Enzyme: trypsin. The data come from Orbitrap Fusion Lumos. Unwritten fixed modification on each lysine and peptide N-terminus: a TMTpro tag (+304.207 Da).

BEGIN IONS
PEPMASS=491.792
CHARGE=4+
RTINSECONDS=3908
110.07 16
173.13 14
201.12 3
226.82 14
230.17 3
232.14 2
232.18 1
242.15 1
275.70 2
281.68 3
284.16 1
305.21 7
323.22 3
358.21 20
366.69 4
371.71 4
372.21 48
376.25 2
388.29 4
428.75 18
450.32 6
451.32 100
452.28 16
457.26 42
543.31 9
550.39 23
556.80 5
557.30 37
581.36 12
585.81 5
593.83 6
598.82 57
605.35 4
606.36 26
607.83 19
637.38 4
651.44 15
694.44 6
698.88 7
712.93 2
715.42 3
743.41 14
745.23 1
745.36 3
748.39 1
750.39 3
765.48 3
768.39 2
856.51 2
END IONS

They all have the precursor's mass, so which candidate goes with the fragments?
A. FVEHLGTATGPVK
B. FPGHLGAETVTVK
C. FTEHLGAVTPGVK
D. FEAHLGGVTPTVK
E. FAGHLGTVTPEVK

(B)
Match counts for b and y ions: 4 for A, 13 for B, 4 for C, 5 for D and 4 for E.

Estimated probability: 99%
Ions assigned: y1 (451.32); y2 (550.39); y2^2 (275.70); y3 (651.44); b1 (452.28); b3 (606.36); b4 (743.41); b4^2 (372.21); b5 (856.51); b5^2 (428.75); b6^2 (457.26); b8^2 (557.30); b9^2 (607.83); b9-18^2 (598.82); b11-18^2 (698.88); a4 (715.42); int TV-28 (173.13); int TV (201.12); int LGA (242.15); imm. H (110.07); intact tag (305.21)